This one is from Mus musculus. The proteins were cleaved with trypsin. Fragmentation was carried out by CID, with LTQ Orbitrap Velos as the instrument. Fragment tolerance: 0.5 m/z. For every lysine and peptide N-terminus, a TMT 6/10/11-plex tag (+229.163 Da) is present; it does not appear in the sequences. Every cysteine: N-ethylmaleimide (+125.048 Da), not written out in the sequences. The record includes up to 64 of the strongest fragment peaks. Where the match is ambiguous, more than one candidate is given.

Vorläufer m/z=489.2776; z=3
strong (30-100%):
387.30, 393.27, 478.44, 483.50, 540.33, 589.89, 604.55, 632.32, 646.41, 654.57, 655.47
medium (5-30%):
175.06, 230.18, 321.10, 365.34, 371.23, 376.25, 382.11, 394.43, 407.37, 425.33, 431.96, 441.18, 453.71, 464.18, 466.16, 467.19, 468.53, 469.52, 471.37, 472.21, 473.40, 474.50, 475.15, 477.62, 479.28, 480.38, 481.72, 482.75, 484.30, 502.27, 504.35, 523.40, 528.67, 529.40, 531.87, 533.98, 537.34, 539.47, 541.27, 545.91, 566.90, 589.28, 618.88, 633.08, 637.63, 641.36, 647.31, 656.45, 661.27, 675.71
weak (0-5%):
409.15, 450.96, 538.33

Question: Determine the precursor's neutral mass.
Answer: 1464.811 Da [(m/z − 1.00728) × 3].

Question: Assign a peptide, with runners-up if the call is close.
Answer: YPNGFRDVLR
Probability: 0.99

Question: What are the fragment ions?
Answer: b9++ = 646.41, b7++ = 540.33, parent-H2O+++ = 483.50, b8++ = 589.89, y3 = 387.30, b1 = 393.27, y9++ = 537.34, b4 = 661.27, y4 = 502.27, y1 = 175.06, y5-NH3 = 641.36, b6++ = 482.75, y7++ = 431.96, b1 13C = 394.43, a1 = 365.34

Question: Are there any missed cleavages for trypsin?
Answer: After R6; 1 in total.